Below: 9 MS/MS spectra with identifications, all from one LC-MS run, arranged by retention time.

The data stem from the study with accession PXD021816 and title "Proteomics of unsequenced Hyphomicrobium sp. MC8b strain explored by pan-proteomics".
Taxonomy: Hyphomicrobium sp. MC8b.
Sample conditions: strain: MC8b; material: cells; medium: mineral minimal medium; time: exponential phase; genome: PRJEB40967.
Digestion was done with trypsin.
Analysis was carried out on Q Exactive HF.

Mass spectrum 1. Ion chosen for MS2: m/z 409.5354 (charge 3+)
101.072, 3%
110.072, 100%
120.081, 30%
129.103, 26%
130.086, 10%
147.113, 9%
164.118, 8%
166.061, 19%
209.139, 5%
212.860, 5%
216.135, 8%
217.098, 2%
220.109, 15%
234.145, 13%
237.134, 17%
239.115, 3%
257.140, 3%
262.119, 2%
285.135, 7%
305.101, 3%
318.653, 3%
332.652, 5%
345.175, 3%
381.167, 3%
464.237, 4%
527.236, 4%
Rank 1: VHFNQHTESK 90%
Calculated monoisotopic mass: 1225.5840 Da; Bond coverage: 4 of 9
Fragment matches:
Imm-Q	101.072
Imm-H	110.072
Imm-F	120.081
y1-H2O	129.103
y1-NH3	130.086
y1	147.113
a2	209.139
y2-H2O	216.135
y2	234.145
b2	237.134
internal HT	239.115
internal HF-CO	257.140
internal FN	262.119
internal HF	285.135
y3-H2O	345.175
y4	464.237
internal HFNQ	527.236

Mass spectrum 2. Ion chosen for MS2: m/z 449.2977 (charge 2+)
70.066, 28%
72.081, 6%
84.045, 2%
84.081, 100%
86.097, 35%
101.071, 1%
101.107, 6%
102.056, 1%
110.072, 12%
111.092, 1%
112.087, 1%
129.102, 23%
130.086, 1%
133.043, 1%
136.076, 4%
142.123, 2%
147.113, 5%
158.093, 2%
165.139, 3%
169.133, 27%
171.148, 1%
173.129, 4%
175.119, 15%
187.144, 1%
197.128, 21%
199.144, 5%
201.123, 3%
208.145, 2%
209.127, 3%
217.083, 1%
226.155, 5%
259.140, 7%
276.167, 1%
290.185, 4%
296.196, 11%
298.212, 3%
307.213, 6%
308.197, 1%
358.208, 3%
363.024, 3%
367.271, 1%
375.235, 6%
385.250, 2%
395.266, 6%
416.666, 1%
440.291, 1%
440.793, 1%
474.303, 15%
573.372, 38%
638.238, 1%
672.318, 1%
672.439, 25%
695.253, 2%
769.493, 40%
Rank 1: KPVVVVTR 99%
Calculated monoisotopic mass: 896.5807 Da; Bond coverage: 7 of 7
Fragment matches:
Imm-P	70.066
Imm-V	72.081
Imm-K-NH3	84.081
a1	101.107
Imm-R-NH3	112.087
y1-NH3	158.093
internal PV-CO	169.133
internal VV-CO	171.148
internal VT-CO	173.129
y1	175.119
internal PV	197.128
internal VV	199.144
internal VT	201.123
b2-H2O	208.145
b2-NH3	209.127
b2	226.155
y2-NH3	259.140
y2	276.167
internal PVV	296.196
internal VVV	298.212
b3-H2O	307.213
b3-NH3	308.197
y3-NH3	358.208
y3	375.235
y7^2	385.250
internal PVVV	395.266
parent-H2O^2	440.291
parent-H2O^2 13C	440.793
y4	474.303
y5	573.372
y6	672.439
y7	769.493

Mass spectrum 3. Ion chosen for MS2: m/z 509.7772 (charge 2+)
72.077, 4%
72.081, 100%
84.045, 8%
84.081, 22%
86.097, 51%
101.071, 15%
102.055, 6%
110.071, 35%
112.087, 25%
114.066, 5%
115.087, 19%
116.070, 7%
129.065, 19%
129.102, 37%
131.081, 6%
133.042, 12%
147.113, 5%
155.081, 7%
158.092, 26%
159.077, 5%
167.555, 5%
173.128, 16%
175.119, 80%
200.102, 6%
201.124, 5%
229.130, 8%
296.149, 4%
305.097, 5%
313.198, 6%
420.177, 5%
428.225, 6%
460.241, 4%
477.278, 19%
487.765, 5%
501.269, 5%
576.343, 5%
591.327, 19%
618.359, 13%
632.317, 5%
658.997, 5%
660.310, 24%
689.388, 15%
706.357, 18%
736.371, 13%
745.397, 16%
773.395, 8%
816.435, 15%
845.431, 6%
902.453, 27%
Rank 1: VGRDTMLAR 99%
Calculated monoisotopic mass: 1017.5389 Da; Bond coverage: 6 of 8
Fragment matches:
Imm-V	72.081
Imm-L/I	86.097
Imm-R-NH3	112.087
a2	129.102
y1-NH3	158.092
y1	175.119
y2-NH3	229.130
b3	313.198
b4	428.225
y8^2	460.241
y5	591.327
a6	632.317
b6	660.310
y6	706.357
a7	745.397
b7	773.395
y7-NH3	845.431
y8-NH3	902.453

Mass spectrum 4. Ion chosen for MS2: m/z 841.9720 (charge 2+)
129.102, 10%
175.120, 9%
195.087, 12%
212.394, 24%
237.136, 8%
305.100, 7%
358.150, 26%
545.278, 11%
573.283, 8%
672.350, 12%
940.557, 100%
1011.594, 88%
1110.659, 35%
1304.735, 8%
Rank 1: SKYGHVAPATVGVIQR 90%
Calculated monoisotopic mass: 1681.9264 Da; Bond coverage: 5 of 15
Fragment matches:
y1	175.120
internal GH	195.087
internal HV	237.136
internal YGH	358.150
b5	573.283
b6	672.350
y9	940.557
y10	1011.594
y11	1110.659
y13	1304.735

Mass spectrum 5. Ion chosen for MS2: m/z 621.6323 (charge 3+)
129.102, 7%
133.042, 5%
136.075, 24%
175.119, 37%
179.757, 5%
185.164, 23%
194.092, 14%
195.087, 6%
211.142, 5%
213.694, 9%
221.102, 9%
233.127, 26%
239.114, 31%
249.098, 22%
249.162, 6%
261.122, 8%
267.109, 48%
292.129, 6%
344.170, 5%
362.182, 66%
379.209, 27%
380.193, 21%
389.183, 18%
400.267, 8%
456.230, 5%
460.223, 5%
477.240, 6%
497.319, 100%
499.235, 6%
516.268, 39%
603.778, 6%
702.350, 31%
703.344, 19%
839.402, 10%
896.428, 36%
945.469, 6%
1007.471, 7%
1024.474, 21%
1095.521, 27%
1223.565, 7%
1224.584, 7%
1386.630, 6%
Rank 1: HELPYQAQGHWHGFR 99%
Calculated monoisotopic mass: 1861.8761 Da; Bond coverage: 12 of 14
Fragment matches:
Imm-Y	136.075
y1	175.119
internal GH	195.087
internal LP	211.142
internal PY-CO	233.127
a2	239.114
b2-H2O	249.098
internal PY	261.122
b2	267.109
internal YQ	292.129
b3-H2O	362.182
y3	379.209
b3	380.193
internal PYQ	389.183
internal PYQA	460.223
b4	477.240
y4-NH3	499.235
y4	516.268
y10-NH3^2	603.778
y5	702.350
b7	839.402
y7	896.428
b9-NH3	1007.471
b9	1024.474
y9	1095.521
y10	1223.565
y11	1386.630

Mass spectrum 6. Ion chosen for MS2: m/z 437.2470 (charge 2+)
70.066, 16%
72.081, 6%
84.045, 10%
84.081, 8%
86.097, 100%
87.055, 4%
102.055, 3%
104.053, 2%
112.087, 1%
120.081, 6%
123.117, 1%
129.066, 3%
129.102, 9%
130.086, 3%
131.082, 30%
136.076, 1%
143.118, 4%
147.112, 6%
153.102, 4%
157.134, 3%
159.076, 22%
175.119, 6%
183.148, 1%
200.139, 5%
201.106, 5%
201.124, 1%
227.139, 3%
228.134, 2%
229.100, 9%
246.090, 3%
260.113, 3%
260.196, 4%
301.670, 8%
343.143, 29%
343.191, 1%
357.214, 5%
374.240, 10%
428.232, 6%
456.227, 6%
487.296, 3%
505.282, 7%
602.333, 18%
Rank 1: SALPMNLK 99%
Calculated monoisotopic mass: 872.4790 Da; Bond coverage: 6 of 7
Fragment matches:
Imm-P	70.066
Imm-K-NH3	84.081
Imm-L/I	86.097
Imm-N	87.055
Imm-M	104.053
y1-H2O	129.102
y1-NH3	130.086
a2	131.082
y1	147.112
b2	159.076
internal NL-CO	200.139
internal PM-CO	201.106
internal NL	228.134
internal PM	229.100
internal MN	246.090
y2	260.196
y5^2	301.670
internal PMN	343.143
y3-NH3	357.214
y3	374.240
internal LPMN	456.227
y4	505.282
y5	602.333

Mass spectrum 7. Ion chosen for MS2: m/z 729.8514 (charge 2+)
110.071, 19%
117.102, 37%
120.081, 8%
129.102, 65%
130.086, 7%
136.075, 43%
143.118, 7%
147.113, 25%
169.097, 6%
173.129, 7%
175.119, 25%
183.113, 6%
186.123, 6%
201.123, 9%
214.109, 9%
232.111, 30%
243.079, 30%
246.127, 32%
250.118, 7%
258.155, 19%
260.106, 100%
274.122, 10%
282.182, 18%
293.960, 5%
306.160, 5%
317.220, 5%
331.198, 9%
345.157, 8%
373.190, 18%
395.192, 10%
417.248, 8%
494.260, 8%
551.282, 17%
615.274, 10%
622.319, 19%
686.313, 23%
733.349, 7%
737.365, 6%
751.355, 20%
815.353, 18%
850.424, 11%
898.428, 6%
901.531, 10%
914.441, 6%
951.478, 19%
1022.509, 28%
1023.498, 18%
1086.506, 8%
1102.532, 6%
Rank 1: VC[+57.0215]IATVESGFM[+15.9949]TK 99%
Calculated monoisotopic mass: 1457.6894 Da; Bond coverage: 6 of 12
Fragment matches:
Imm-F	120.081
y1-H2O	129.102
y1-NH3	130.086
y1	147.113
a2	232.111
b2	260.106
y3-CH4SO	331.198
internal C[+57.0215]IA	345.157
b3	373.190
y3	395.192
y6-CH4SO	622.319
y6	686.313
y7-CH4SO	751.355
y7	815.353
y8-CH4SO	850.424
y9-CH4SO	951.478
y10-CH4SO	1022.509
y10	1086.506

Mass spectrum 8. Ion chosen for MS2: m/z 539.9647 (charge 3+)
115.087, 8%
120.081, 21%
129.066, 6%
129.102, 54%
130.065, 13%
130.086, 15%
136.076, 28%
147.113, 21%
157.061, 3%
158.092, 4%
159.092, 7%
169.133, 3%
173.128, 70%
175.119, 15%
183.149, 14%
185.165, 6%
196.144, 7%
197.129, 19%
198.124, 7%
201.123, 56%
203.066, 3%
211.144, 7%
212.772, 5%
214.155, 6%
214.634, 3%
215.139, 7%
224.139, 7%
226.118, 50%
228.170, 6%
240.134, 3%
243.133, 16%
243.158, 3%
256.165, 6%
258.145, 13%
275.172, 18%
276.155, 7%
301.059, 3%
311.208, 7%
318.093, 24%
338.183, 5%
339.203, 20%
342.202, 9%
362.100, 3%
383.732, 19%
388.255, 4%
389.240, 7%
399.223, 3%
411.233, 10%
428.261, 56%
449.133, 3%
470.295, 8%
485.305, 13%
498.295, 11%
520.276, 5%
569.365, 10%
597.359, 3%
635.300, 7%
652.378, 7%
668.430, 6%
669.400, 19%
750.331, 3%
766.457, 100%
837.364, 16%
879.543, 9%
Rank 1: VKIEVVLSDEMLDK 90%
Calculated monoisotopic mass: 1616.8695 Da; Bond coverage: 8 of 13
Fragment matches:
y1-H2O	129.102
y1-NH3	130.086
y1	147.113
b2-NH3	211.144
b2	228.170
b4	470.295
b5	569.365
y5	635.300
b6	668.430
y6	750.331
y7	837.364
Looks chimeric with: SILPQIPVGR [z=2] - y1 175.119, b2 201.123, y4 428.261, y6 669.400, y7 766.457, y8 879.543

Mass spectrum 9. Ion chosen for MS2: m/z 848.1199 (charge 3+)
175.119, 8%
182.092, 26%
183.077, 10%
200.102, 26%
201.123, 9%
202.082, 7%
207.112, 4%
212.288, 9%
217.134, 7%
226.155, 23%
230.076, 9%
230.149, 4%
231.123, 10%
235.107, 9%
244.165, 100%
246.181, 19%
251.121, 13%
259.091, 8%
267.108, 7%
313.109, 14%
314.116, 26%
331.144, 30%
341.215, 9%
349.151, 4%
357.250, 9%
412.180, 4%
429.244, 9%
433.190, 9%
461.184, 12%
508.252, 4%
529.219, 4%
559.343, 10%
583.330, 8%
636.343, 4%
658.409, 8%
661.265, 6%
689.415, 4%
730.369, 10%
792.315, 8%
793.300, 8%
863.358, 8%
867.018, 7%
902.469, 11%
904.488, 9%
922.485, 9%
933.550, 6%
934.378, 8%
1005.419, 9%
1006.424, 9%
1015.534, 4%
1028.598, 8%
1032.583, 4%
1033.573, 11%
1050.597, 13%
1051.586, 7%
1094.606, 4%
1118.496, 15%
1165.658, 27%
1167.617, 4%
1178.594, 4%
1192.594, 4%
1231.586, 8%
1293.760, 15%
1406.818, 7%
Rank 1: QAMFSNMAAALIKHEQIVTTLPK 99%
Calculated monoisotopic mass: 2541.3447 Da; Bond coverage: 11 of 22
Fragment matches:
b2-H2O	182.092
b2-NH3	183.077
b2	200.102
internal VT	201.123
internal SN	202.082
internal FS-CO	207.112
y2-H2O	226.155
internal FS	235.107
y2	244.165
internal HE	267.108
b3-NH3	314.116
b3	331.144
internal QIV	341.215
internal FSN	349.151
y3	357.250
b4-NH3	461.184
internal HEQI	508.252
y5	559.343
y10^2	583.330
y6	658.409
b7-H2O	792.315
b7-NH3	793.300
b8-H2O	863.358
y16^2	867.018
b9-H2O	934.378
b10-H2O	1005.419
b10-NH3	1006.424
y9	1028.598
b11-H2O	1118.496
y10	1165.658
b12-H2O	1231.586
y11	1293.760
y12	1406.818